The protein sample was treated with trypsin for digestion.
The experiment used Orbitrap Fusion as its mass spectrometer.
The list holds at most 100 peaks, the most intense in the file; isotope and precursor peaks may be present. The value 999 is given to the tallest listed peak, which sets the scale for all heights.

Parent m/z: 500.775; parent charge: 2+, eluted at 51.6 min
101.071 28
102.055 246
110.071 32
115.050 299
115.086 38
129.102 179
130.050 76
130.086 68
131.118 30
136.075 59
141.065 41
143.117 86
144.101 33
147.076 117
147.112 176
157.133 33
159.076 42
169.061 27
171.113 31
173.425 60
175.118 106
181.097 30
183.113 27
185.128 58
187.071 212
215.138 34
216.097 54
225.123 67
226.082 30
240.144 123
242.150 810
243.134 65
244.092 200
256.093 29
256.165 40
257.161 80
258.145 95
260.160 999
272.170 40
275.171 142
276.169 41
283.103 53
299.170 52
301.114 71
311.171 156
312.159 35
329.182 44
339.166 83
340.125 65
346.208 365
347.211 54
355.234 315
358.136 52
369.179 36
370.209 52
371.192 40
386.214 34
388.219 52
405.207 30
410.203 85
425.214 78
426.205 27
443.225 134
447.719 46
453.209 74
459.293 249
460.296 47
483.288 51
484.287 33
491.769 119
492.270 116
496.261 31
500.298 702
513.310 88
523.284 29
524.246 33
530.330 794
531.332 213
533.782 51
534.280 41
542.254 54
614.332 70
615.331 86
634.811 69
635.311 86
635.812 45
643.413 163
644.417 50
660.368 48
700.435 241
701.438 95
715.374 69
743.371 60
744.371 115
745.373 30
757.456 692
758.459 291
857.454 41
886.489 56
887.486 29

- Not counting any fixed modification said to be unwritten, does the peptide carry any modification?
  Negative.

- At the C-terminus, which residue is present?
  Lysine, i.e. K.

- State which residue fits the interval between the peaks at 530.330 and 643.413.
  The spacing comes out at 113.083. That corresponds to leucine or isoleucine (L/I), residue mass 113.084.

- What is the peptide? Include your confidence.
  GGEGGIALAQK, 99%

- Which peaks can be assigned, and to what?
  101.071 (imm. Q), 102.055 (imm. E), 115.050 (b2), 129.102 (y1-H2O), 130.086 (y1-NH3), 143.117 (internal GI-CO), 147.112 (y1), 157.133 (internal IA-CO), 159.076 (internal GE-CO), 169.061 (internal GE-H2O), 171.113 (internal GI), 185.128 (internal IA), 187.071 (internal GE), 216.097 (a3), 226.082 (b3-H2O), 242.150 (internal GIA), 244.092 (b3), 256.165 (internal ALA), 257.161 (y2-H2O), 258.145 (y2-NH3), 275.171 (y2), 283.103 (b4-H2O), 299.170 (internal GGIA), 301.114 (b4), 329.182 (y3-NH3), 340.125 (b5-H2O), 346.208 (y3), 347.211 (y3 13C), 355.234 (internal GIAL), 358.136 (b5), 453.209 (b6-H2O), 459.293 (y4), 460.296 (y4 13C), 491.769 (precursor-H2O++), 492.270 (precursor-H2O++ 13C), 524.246 (b7-H2O), 530.330 (y5), 531.332 (y5 13C), 542.254 (b7), 643.413 (y6), 644.417 (y6 13C), 700.435 (y7), 701.438 (y7 13C), 757.456 (y8), 758.459 (y8 13C)

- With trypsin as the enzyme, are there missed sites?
  It has none.

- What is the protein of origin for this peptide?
  Formate--tetrahydrofolate ligase (fhs, A0ABV1DE07, Enterocloster hominis), residues 412 to 422.

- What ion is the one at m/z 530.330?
  m/z 530.330 corresponds to y5, i.e. the last 5 residues (ALAQK), charge 1+.